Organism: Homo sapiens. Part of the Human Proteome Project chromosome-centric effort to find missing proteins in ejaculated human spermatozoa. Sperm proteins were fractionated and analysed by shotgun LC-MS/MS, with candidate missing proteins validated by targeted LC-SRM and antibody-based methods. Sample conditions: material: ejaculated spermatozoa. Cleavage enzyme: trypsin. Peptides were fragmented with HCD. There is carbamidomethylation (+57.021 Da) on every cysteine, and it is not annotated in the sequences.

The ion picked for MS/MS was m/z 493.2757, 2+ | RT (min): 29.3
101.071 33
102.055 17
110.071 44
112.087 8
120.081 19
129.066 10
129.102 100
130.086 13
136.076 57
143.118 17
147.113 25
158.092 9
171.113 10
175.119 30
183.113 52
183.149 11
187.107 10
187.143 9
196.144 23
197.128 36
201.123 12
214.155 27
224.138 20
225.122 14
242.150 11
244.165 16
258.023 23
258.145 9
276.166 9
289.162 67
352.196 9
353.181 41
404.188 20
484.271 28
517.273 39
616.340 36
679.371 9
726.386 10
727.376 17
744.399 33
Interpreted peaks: 289.162 y2 | 353.181 b3-NH3 | 517.273 y4 | 616.340 y5 | 101.071 a1 | 744.399 y6 | 175.119 y1 | 484.271 prec-H2O++ | 214.155 a2 | 224.138 b2-H2O | 404.188 y3 | 727.376 y6-NH3 | 225.122 b2-NH3 | 242.150 b2 | 726.386 y6-H2O | 679.371 b6-H2O | 352.196 b3-H2O | 158.092 y1-NH3 | 112.087 imm. R-NH3
Top candidate: QLQVLDNR
Match confidence: 99%
Alternatives: none in contention
Modified residues: none
Calculated monoisotopic mass: 984.5352 Da
Error: +1.6 ppm
Matched intensity: 47%
Precursor neutral mass: 984.537 Da
Order not fixed by the main ion series: Q1-L2